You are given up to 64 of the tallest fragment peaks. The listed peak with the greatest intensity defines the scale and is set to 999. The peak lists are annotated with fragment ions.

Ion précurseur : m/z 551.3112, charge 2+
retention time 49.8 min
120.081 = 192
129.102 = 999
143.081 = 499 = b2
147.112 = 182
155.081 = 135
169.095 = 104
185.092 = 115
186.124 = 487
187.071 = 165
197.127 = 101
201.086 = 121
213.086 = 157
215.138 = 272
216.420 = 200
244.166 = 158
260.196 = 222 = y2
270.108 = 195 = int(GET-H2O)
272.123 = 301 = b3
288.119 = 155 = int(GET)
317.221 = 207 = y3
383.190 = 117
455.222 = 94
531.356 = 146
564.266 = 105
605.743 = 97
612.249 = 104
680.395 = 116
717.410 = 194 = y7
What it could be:
* AAELGETLGKL (prob. 0.99)
Modifications: none; Molecular formula: C48H84N12O17; Calculated monoisotopic mass: 1100.6077 Da; Bonds covered: 5 of 10; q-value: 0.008; Order not shown by the fragments: G5-L8, K10-L11

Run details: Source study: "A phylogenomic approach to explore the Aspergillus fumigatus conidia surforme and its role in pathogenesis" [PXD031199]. Experimental condition: material: conidial surface peptides (trypsin shaving); medium: potato dextrose agar. Digest: trypsin. Tandem mass spectra were obtained on Q Exactive HF.